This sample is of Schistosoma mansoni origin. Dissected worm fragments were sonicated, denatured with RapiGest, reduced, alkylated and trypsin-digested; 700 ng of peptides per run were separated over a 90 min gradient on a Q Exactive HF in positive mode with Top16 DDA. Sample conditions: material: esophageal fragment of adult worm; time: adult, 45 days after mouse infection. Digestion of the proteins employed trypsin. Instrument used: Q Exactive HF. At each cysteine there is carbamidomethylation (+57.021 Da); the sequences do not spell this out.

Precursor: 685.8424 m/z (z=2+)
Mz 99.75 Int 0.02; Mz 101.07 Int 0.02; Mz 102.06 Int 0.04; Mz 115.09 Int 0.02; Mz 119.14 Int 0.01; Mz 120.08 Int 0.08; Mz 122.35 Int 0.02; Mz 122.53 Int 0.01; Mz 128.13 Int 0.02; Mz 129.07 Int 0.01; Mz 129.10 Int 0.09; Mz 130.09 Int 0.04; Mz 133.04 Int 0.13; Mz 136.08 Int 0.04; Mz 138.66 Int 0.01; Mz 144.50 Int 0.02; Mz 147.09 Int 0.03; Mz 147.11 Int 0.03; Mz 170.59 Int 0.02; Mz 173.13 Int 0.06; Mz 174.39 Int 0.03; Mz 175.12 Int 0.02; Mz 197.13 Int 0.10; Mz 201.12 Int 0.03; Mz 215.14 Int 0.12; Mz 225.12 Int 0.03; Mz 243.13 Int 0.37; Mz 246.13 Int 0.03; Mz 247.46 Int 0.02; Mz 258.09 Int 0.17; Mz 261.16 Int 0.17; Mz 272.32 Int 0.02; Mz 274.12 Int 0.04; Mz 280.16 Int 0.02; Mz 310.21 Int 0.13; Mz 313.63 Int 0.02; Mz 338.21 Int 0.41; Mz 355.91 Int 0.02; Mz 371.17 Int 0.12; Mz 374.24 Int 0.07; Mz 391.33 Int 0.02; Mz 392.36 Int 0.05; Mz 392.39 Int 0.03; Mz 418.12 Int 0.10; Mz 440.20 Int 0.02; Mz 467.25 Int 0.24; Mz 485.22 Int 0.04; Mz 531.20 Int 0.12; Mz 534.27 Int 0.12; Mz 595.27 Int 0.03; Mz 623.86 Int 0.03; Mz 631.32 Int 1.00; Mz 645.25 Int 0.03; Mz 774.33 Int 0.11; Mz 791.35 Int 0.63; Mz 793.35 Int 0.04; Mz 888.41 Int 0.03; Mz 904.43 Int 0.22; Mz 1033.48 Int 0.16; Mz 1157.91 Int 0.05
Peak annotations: 101.07 [imm Q], 102.06 [imm E], 129.10 [y1-H2O], 130.09 [y1-NH3], 133.04 [imm C(cam)], 147.11 [y1], 197.13 [a2], 215.14 [IE-CO internal], 225.12 [b2], 243.13 [IE internal], 246.13 [IC-CO internal], 258.09 [CP internal], 261.16 [y2], 274.12 [IC internal], 310.21 [a3], 338.21 [b3], 371.17 [ICP internal], 374.24 [y3], 418.12 [CPC internal], 467.25 [b4], 485.22 [PCLN internal], 531.20 [ICPC internal], 534.27 [y4], 631.32 [y5], 774.33 [y6-NH3], 791.35 [y6], 904.43 [y7], 1033.48 [y8]
Candidate: [Gln->pyro-Glu]-QIIEICPCLNK 99%
Modifications: cyclisation to pyroglutamate on the N-terminus
Chemical formula: C59H99N15O18S2
Intensity explained: 85%
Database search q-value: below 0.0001
Source protein: Smp_201600 (G4VCZ2)
Protein's organism: Schistosoma mansoni
Neutral mass: 1369.670 Da